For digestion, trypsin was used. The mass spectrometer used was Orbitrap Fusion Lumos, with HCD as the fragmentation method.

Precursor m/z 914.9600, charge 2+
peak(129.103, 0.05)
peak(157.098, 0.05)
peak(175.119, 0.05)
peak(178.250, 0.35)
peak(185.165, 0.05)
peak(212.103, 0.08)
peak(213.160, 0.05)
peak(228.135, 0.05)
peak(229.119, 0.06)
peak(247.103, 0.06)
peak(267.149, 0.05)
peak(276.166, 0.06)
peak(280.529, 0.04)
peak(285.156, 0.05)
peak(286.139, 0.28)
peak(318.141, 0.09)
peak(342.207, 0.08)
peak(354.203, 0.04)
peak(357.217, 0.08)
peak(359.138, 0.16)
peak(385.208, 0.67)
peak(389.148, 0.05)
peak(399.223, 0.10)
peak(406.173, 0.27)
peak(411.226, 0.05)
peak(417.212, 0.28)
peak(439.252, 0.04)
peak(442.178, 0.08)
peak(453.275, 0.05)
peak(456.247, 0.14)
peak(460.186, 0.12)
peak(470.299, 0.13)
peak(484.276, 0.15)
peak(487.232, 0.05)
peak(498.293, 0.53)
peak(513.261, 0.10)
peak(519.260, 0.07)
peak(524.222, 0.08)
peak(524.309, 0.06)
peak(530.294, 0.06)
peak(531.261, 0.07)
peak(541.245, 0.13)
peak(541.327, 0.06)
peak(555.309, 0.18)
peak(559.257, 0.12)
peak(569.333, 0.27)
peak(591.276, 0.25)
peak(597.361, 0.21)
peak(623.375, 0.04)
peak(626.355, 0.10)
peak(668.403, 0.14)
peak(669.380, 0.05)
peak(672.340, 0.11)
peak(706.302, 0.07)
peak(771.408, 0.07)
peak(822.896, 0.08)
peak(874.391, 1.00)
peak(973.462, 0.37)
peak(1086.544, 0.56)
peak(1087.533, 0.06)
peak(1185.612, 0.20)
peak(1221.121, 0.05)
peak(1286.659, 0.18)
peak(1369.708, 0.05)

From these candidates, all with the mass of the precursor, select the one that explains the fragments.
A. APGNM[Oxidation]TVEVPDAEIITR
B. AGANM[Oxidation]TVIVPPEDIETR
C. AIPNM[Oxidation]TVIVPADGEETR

Answer: C
How many b and y ions does each candidate match? 2 for A, 2 for B and 11 for C.

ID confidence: 99%
Peak labels: y1 175.119 | y2 276.166 | PNM[Oxidation] internal 359.138 | PNM[Oxidation]T internal 460.186 | y9(2+) 487.232 | PNM[Oxidation]TV internal 559.257 | y5 591.276 | PNM[Oxidation]TVI internal 672.340 | y6 706.302 | y15(2+) 822.896 | y8 874.391 | y9 973.462 | y10 1086.544 | y11 1185.612 | y12 1286.659